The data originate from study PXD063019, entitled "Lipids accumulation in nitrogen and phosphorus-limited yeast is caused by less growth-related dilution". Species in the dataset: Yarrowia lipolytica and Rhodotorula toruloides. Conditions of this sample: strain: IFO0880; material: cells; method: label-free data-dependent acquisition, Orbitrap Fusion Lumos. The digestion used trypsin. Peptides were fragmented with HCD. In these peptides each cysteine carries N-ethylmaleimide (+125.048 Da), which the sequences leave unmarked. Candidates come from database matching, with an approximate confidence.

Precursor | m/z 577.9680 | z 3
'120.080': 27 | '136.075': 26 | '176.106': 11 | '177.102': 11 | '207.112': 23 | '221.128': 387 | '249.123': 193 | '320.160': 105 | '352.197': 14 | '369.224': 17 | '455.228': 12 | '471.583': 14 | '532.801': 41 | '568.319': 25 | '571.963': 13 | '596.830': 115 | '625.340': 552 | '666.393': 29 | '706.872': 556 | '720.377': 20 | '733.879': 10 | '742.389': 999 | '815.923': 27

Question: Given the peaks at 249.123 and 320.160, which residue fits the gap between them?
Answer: The match is alanine (A): gap 71.037, residue mass 71.037.

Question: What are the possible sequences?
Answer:
1. TFAYGGAGQGRPVTPPR: confident, 99%

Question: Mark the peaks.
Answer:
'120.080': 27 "immonium F" | '136.075': 26 "immonium Y" | '176.106': 11 "n/a" | '177.102': 11 "n/a" | '207.112': 23 "n/a" | '221.128': 387 "a2" | '249.123': 193 "b2" | '320.160': 105 "b3" | '352.197': 14 "y3-NH3" | '369.224': 17 "y3" | '455.228': 12 "n/a" | '471.583': 14 "y14+++" | '532.801': 41 "y10++" | '568.319': 25 "y11++" | '571.963': 13 "precursor-H2O+++" | '596.830': 115 "y12++" | '625.340': 552 "y13++" | '666.393': 29 "y6" | '706.872': 556 "y14++" | '720.377': 20 "n/a" | '733.879': 10 "y15-NH3++" | '742.389': 999 "y15++" | '815.923': 27 "y16++"